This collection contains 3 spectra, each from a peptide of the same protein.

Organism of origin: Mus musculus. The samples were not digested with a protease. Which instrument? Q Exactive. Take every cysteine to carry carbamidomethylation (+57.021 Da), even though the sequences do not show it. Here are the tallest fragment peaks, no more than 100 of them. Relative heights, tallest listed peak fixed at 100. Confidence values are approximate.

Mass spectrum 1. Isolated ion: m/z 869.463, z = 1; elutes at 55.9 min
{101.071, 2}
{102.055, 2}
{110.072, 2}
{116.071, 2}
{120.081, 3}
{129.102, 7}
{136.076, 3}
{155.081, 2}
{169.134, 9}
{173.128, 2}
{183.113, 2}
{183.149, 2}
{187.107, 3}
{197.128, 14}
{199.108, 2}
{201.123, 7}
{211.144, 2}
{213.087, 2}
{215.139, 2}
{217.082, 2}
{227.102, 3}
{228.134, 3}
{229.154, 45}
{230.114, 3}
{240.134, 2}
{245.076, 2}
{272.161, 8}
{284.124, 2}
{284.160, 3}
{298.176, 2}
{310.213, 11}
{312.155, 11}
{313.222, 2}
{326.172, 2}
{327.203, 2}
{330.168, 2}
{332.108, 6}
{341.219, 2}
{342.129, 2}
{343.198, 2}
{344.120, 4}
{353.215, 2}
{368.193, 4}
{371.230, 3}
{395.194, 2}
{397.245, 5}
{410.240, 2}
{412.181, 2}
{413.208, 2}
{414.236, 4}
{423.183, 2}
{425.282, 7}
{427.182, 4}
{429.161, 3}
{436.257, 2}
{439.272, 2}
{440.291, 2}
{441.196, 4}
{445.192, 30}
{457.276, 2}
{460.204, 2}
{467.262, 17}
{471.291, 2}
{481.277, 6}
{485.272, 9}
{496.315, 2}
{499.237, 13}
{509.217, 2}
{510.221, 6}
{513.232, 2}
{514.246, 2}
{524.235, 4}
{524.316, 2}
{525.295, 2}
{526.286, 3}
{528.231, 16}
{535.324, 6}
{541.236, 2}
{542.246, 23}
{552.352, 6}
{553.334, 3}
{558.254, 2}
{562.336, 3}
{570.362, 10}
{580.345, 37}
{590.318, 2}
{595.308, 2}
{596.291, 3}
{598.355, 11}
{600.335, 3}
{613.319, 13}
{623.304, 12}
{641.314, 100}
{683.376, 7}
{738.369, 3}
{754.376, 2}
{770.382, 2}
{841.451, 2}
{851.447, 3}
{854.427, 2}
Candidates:
1. ISEDPVPI | 99%
Ions assigned:
641.314,b6
229.154,y2
445.192,b4
542.246,b5
613.319,a6
623.304,b6-H2O
310.213,y3-H2O
312.155,DPV internal
201.123,b2
332.108,SED internal
427.182,b4-H2O
441.196,EDPV internal
524.235,b5-H2O
738.369,b7
429.161,SEDP internal
851.447,p-H2O
173.128,a2
342.129,EDP internal
330.168,b3
211.144,y2-H2O
102.055,E immonium

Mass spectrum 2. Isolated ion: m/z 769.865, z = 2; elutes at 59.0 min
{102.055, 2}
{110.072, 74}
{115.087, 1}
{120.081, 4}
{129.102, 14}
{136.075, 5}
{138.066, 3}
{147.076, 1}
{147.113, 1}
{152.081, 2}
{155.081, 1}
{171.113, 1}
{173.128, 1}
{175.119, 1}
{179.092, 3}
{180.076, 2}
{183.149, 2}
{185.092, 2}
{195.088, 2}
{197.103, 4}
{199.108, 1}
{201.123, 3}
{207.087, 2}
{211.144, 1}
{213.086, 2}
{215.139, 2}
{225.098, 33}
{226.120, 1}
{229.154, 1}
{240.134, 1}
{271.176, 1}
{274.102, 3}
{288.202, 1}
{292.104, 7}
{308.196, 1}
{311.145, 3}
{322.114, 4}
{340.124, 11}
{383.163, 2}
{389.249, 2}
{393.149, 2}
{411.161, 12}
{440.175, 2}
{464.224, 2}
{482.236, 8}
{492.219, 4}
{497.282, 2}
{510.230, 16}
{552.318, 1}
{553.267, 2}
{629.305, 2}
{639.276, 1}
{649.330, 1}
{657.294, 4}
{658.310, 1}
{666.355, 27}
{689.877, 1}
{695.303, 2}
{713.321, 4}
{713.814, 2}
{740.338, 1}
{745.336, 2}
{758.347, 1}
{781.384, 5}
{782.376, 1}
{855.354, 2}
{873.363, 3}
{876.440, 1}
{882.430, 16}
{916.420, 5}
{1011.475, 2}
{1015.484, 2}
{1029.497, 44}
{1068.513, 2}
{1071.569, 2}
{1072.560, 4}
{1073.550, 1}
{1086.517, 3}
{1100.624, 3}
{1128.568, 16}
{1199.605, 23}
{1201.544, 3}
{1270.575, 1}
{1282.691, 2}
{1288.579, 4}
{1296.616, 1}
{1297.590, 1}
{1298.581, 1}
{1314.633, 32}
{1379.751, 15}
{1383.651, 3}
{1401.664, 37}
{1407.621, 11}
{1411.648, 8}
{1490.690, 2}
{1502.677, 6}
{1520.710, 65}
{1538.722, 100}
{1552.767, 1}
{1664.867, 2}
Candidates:
1. HSDAVFTDNYTRL | 99%
Ions assigned:
1538.722,p
110.072,H immonium
1029.497,y8
1401.664,y12
225.098,b2
1314.633,y11
666.355,y5
1199.605,y10
510.230,b5
882.430,y7
1128.568,y9
411.161,b4
1407.621,b12
340.124,b3
482.236,a5
136.075,Y immonium
781.384,y6
322.114,b3-H2O
120.081,F immonium
492.219,b5-H2O
657.294,b6
197.103,a2
873.363,b8
1383.651,y12-H2O
274.102,SDA internal
855.354,b8-H2O
629.305,a6
393.149,b4-H2O
207.087,b2-H2O
389.249,y3
649.330,y5-NH3
271.176,y2-NH3
758.347,b7
171.113,AV internal
552.318,y4
740.338,b7-H2O
288.202,y2
1296.616,y11-H2O
1297.590,y11-NH3

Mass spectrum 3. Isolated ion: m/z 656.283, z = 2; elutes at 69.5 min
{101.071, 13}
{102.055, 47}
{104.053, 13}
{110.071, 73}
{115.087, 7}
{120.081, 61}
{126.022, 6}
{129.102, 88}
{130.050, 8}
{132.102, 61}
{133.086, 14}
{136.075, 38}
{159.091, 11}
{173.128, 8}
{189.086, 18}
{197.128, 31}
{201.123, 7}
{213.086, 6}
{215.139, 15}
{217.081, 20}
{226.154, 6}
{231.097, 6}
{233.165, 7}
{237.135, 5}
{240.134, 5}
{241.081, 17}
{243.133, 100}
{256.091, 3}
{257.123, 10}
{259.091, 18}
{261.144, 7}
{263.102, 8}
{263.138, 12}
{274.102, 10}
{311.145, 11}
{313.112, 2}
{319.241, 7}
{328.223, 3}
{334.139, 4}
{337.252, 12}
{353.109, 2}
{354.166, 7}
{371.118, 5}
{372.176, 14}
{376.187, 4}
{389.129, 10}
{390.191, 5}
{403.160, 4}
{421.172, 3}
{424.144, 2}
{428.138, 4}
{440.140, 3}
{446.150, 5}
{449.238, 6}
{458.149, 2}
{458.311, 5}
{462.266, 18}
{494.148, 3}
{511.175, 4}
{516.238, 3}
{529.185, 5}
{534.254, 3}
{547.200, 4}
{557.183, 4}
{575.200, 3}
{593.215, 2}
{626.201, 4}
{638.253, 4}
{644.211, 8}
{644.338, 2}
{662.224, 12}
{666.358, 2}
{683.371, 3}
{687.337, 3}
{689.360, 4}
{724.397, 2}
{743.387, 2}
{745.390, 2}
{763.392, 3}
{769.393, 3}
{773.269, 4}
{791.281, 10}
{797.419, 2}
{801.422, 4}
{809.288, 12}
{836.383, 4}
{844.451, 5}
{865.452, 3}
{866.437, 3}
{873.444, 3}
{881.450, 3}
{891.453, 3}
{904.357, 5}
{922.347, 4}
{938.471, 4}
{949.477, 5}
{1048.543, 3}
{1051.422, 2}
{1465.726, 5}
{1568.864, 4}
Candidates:
1. SEGDSADFLEEL | 99%
Ions assigned:
243.133,y2-H2O
132.102,y1
120.081,F immonium
102.055,E immonium
217.081,b2
189.086,a2
372.176,y3-H2O
809.288,b8
662.224,b7
274.102,b3
389.129,b4
791.281,b8-H2O
644.211,b7-H2O
261.144,y2
904.357,b9-H2O
529.185,b6-H2O
390.191,y3
371.118,b4-H2O
376.187,DFL internal
547.200,b6
334.139,ADF internal
421.172,SADF internal
256.091,b3-H2O
1051.422,b10
458.149,b5-H2O

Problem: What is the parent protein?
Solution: VIP peptides (Vip, P32648).

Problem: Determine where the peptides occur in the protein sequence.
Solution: ISEDPVPI (115-122), HSDAVFTDNYTRL (125-137), SEGDSADFLEEL (157-168).

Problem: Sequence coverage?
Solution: They account for 33 of the protein's 170 residues (19%).